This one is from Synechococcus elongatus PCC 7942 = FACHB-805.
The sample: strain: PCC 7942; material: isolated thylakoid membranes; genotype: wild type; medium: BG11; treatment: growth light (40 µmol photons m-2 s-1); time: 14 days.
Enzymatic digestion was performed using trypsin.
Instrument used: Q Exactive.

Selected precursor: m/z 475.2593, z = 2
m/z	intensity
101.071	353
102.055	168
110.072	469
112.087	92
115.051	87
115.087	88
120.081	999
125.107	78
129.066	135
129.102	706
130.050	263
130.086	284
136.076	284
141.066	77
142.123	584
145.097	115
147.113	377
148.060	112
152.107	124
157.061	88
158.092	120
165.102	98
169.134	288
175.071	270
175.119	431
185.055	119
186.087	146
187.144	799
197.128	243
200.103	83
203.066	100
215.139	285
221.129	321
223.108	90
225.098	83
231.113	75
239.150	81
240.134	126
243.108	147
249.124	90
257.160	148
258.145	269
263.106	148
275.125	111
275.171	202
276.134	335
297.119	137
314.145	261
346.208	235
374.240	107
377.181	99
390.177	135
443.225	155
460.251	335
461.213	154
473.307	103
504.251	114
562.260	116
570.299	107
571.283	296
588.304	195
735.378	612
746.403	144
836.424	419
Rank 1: ITFQNAQK, 0.99
Chemical formula: C42H68N12O13; Monoisotopic mass: 948.5029 Da; Precursor error: +1.2 ppm; Bond coverage: 7 of 7; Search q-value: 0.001; Protein match: ABC transport system substrate-binding protein (Synpcc7942_0351, Q31RD6); Location: 304-311; Species: Synechococcus elongatus; Observed mass: 948.504 Da; Residues whose order the peaks leave open: none
Peaks accounted for: 147.11 is y1+; 275.17 is y2+; 346.21 is y3+; 460.25 is y4+; 588.30 is y5+; 735.38 is y6+; 836.42 is y7+; 215.14 is b2+; 129.10 is y1-H2O+; 130.09 is y1-NH3+; 257.16 is y2-H2O+; 258.15 is y2-NH3+; 443.23 is y4-NH3+; 571.28 is y5-NH3+; 197.13 is b2-H2O+; 187.14 is a2+; 314.15 is int QNA; 377.18 is int TFQ; 390.18 is int FQN; 461.21 is int FQNA; 101.07 is imm. Q; 120.08 is imm. F